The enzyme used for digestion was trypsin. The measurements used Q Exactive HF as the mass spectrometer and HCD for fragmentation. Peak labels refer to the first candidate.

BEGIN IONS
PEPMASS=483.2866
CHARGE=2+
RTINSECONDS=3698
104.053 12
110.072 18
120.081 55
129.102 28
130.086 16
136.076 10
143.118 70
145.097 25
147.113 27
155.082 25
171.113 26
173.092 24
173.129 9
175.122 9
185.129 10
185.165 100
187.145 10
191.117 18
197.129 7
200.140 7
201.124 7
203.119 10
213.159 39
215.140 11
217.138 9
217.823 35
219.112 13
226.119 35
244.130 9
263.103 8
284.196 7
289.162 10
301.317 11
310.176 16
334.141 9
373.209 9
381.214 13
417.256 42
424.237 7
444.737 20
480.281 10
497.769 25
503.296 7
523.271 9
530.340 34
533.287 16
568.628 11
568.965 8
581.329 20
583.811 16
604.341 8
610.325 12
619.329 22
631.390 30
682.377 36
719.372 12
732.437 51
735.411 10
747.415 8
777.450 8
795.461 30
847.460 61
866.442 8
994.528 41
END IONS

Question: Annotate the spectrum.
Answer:
| m/z | ion |
|---|---|
| 147.113 | y1 |
| 310.176 | y2 |
| 381.214 | y3 |
| 480.281 | y4 |
| 581.329 | y5 |
| 682.377 | y6 |
| 795.461 | y7 |
| 171.113 | b2 |
| 284.196 | b3 |
| 129.102 | y1-18 |
| 130.086 | y1-17 |
| 777.450 | y7-18 |
| 143.118 | a2 |
| 373.209 | internal-TTVA |
| 136.076 | imm. Y |

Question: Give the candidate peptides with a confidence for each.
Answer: GLLTTVAYK (99%)

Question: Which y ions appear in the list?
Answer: y1, y2, y3, y4, y5, y6 and y7.

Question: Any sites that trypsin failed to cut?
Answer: It has none.

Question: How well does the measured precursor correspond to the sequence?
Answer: Since the calculated m/z is 483.2869, the error works out to -0.7 ppm.

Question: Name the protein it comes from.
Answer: Glycerol kinase (Gk, Q64516), residues 305 to 313.